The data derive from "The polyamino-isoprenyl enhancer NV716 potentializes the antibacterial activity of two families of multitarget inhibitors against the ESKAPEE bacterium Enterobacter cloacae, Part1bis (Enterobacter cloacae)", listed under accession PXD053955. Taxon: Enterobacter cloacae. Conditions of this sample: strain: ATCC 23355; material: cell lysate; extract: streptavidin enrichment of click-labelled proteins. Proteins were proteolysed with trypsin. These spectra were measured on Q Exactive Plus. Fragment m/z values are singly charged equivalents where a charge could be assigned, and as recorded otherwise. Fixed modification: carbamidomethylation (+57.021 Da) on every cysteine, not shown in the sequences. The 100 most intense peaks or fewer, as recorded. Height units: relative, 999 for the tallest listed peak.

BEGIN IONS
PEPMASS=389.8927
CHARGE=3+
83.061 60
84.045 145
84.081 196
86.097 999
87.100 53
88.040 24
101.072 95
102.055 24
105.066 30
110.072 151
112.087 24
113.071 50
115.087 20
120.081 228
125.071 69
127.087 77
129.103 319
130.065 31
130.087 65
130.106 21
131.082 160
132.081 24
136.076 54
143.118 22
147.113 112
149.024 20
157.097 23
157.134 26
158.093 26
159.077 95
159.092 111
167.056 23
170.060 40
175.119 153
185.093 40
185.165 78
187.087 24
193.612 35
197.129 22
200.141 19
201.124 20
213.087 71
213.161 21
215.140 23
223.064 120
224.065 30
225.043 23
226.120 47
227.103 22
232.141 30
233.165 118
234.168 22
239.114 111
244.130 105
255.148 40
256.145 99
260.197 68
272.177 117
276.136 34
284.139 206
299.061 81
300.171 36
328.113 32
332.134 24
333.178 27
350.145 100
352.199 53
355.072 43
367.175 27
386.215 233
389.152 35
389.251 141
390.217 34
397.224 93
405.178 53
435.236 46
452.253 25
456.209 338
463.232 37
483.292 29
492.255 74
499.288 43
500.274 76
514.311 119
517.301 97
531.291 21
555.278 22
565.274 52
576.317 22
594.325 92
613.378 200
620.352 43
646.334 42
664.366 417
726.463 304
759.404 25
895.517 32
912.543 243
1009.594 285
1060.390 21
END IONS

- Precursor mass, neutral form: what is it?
  1166.656 Da; that is (m/z − 1.00728) times 3.

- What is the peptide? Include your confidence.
  ASPWLVKPNR - 0.99

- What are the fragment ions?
  175.119	y1
386.215	y3
193.612	y3²⁺
514.311	y4
613.378	y5
726.463	y6
912.543	y7
1009.594	y8
159.077	b2
158.093	y1-NH3
895.517	y7-NH3
131.082	a2
397.224	internal PWL
84.081	Imm-K-NH3
86.097	Imm-L/I
112.087	Imm-R-NH3
159.092	Imm-W
87.100	Imm-L/I iso1